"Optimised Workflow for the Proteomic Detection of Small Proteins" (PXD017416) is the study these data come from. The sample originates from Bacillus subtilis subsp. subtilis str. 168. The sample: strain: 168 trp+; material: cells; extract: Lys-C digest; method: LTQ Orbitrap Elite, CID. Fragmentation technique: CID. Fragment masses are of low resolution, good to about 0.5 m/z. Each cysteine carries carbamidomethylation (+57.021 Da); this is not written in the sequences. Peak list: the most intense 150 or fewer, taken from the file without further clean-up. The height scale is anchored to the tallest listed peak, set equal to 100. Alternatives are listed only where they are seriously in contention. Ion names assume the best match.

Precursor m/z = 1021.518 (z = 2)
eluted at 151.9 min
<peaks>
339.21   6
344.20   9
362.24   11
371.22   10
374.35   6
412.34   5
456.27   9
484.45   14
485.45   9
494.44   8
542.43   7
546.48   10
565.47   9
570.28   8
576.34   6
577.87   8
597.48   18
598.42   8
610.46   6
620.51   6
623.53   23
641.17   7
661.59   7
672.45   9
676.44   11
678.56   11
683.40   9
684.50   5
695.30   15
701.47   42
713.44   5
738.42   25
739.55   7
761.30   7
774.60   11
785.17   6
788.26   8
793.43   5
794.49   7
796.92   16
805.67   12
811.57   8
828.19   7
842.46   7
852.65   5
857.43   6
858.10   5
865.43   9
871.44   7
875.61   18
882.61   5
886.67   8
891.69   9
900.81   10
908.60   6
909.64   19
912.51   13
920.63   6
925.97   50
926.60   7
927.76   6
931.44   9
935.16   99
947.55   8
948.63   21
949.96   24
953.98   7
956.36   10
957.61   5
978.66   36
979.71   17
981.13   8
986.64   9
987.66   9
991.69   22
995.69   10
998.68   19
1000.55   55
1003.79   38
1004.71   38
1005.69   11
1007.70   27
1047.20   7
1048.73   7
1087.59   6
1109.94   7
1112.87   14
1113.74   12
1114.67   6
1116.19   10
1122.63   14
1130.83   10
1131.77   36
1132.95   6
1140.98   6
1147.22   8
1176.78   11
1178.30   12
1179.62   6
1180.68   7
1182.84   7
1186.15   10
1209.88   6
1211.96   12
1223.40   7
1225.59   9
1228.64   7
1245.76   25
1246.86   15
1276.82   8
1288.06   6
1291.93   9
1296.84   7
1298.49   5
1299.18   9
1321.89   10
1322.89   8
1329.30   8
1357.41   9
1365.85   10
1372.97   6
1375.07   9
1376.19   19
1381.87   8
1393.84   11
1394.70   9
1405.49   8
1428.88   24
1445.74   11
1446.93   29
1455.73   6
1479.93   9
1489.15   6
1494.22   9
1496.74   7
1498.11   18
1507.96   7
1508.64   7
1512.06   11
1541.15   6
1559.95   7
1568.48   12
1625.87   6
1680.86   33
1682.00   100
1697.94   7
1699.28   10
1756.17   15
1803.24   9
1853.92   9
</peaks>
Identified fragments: y4-H2O+ at 344.20 | y4+ at 362.24 | b3+ at 371.22 | a4+ at 456.27 | b4+ at 484.45 | y6+ at 546.48 | b5+ at 597.48 | b5+ M+1 at 598.42 | y12++ at 623.53 | y8+ at 805.67 | b8+ at 912.51 | y9+ at 920.63 | b9-H2O+ at 991.69 | b10+ at 1122.63 | y11+ at 1130.83 | y12-NH3+ at 1228.64 | y12+ at 1245.76 | y12+ M+1 at 1246.86 | y14+ at 1445.74 | b13+ at 1496.74 | b15+ at 1680.86
Proposed sequence: [Carbamyl]-MPVLIAEDPLDCVAIGTGK (high, 85%)
Theoretical neutral mass: 2041.0224 Da | Matched intensity: 15% | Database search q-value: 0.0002 | From protein: Cell shape-determining protein MreB (mreB, Q01465) | Location: 306-324 | Observed mass: 2041.021 Da